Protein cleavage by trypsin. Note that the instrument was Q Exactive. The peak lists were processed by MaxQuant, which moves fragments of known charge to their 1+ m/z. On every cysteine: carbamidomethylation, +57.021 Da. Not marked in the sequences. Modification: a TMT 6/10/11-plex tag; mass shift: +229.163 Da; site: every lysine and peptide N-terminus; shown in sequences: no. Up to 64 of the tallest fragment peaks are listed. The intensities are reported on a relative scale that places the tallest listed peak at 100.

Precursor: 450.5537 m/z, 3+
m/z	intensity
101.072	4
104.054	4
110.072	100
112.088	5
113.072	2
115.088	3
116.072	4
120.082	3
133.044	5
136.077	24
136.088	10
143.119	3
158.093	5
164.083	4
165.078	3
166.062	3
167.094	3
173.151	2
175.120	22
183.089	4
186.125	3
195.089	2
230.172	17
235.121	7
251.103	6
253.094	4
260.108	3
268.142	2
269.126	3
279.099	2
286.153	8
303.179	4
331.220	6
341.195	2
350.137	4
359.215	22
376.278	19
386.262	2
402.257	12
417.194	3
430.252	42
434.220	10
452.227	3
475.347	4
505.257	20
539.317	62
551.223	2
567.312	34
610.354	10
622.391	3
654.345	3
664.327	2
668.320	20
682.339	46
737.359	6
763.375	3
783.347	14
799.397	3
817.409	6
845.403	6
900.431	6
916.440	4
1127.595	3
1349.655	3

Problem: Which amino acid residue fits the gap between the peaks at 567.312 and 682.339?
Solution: Spacing 115.027 -> aspartate (D), residue mass 115.027.

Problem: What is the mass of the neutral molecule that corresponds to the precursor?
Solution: 1348.639 Da [(m/z − 1.00728) × 3].

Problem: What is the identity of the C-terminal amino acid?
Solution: R = arginine.

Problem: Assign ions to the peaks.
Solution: [(175.120, "y1"), (303.179, "y2"), (434.220, "y3"), (505.257, "y4"), (668.320, "y5"), (783.347, "y6"), (359.215, "b1"), (430.252, "b2"), (567.312, "b3"), (682.339, "b4"), (845.403, "b5"), (916.440, "b6"), (158.093, "y1-NH3"), (286.153, "y2-NH3"), (417.194, "y3-NH3"), (664.327, "b4-H2O"), (331.220, "a1"), (402.257, "a2"), (539.317, "a3"), (654.345, "a4"), (817.409, "a5"), (1349.655, "precursor"), (251.103, "internal DY-CO"), (253.094, "internal HD"), (260.108, "internal MQ"), (279.099, "internal DY"), (350.137, "internal DYA"), (101.072, "imm(Q)"), (104.054, "imm(M)"), (110.072, "imm(H)"), (112.088, "imm(R-NH3)"), (136.077, "imm(Y)"), (230.172, "tag ion")]

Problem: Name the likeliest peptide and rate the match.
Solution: EAHDYAMQR
Confidence: 99%

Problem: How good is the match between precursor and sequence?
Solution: Error -0.3 ppm vs. calculated m/z 450.5538.

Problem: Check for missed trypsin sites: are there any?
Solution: No missed sites.

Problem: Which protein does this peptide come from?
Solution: Hydrolase (H16_B0343, Q0K4D1), residues 147 to 155; it is shared, with other genes numbering 1.

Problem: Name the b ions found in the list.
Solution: b1, b2, b3, b4, b5 and b6.